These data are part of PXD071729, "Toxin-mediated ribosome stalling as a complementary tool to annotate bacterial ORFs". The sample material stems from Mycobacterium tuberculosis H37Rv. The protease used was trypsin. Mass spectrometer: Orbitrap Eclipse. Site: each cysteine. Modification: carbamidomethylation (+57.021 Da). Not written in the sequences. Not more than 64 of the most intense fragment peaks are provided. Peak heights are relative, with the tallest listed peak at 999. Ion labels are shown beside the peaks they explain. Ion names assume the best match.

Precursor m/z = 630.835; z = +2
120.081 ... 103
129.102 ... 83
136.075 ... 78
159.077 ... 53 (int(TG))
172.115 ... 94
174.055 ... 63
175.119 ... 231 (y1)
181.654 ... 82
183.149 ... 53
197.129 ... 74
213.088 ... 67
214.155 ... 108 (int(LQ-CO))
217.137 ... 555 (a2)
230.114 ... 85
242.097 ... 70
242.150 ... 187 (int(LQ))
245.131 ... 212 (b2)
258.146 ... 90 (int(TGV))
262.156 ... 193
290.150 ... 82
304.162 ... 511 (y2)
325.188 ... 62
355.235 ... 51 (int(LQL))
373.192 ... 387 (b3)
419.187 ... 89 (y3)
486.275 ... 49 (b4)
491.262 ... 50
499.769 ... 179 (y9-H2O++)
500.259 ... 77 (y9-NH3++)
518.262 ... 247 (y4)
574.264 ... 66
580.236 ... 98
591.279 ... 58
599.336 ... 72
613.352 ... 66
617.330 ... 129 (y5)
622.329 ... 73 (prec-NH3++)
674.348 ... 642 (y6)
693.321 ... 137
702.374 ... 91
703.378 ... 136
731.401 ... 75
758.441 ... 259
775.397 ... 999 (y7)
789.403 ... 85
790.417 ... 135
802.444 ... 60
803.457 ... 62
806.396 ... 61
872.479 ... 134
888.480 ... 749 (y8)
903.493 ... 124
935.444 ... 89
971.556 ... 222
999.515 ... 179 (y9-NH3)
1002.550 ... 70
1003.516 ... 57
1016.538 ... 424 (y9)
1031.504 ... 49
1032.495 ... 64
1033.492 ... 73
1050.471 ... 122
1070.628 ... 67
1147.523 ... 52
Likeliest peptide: MLQLTGVVDER, probability 99%
Chemical formula: C53H93N15O18S | Explained intensity: 62% | Bonds covered: 9 of 10 | Protein: Elongation factor 4 (lepA, P9WK97) | Organism: Mycobacterium tuberculosis | Measured neutral mass: 1259.655 Da | Order not shown by the fragments: M1-L2